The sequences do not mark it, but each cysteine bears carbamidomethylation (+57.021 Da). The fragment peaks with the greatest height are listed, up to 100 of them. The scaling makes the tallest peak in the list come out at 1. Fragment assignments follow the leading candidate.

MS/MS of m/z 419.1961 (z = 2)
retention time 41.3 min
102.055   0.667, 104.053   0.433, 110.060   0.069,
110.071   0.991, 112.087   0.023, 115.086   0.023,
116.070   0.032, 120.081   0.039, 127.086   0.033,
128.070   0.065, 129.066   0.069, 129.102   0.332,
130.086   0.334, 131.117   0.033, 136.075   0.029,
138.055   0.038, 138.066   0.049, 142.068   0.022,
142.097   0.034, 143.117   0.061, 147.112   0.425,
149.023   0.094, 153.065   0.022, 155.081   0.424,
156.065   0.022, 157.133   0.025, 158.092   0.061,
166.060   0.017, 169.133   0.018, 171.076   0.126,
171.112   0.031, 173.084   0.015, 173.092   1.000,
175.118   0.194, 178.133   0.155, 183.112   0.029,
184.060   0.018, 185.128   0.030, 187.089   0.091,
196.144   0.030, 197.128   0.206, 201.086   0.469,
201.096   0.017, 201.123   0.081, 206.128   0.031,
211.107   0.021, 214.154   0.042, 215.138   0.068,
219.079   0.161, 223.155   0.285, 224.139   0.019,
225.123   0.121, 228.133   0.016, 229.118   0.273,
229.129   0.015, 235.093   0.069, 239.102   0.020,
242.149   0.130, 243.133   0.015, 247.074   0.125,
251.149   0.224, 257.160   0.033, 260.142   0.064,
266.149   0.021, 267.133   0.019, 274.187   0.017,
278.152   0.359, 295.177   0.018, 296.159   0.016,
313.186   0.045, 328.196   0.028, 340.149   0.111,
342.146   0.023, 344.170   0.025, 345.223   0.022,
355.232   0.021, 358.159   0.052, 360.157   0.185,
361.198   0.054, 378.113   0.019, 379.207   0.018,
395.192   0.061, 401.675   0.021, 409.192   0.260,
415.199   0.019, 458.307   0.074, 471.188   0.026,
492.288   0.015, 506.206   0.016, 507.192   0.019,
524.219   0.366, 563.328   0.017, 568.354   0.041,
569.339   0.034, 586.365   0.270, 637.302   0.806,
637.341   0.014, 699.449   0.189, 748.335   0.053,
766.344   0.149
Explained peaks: 147.112 [y1], 278.152 [y2], 409.192 [y3], 524.219 [y4], 637.302 [y5], 766.344 [y6], 201.086 [b2], 129.102 [y1-H2O], 130.086 [y1-NH3], 260.142 [y2-H2O], 506.206 [y4-H2O], 507.192 [y4-NH3], 748.335 [y6-H2O], 296.159 [b3-H2O], 173.092 [a2], 340.149 [int. EID-H2O], 358.159 [int. EID], 360.157 [int. IDM], 378.113 [int. DMM], 102.055 [Imm-E], 104.053 [Imm-M]
Plausible peptides:
- AEIDMMK [confident, 99%]
Modified residues: none | Theoretical neutral mass: 836.3772 Da | Mass error: +0.5 ppm | Matched intensity: 50% | Bonds covered: 6 of 6 | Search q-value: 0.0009 | Measured neutral mass: 836.378 Da
Likely interfering peptide: HLQLAVR, charge 2, m/z 418.76; its peaks: 175.118 [y1], 251.149 [b2], 274.187 [y2], 345.223 [y3], 379.207 [b3], 458.307 [y4], 492.288 [b4], 563.328 [b5], 586.365 [y5], 699.449 [y6]

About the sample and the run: Species sampled: Brugia malayi. The study maps N-linked glycosylation sites across the proteome of the filarial parasite Brugia malayi at three host stages: adult female worms, adult male worms and microfilariae. Tryptic peptides were deglycosylated with PNGase F in 18O water, either without enrichment (total) or after Fbs1-GYR enrichment of N-glycopeptides. Each stage sample was a pooled lysate analysed in technical triplicate. Sample conditions: material: microfilariae; time: microfilariae; treatment: PNGase F deglycosylation in 18O water; extract: total tryptic peptides (no enrichment). Peptides were produced with trypsin as the protease. Fragmentation by HCD; spectra measured on Q Exactive.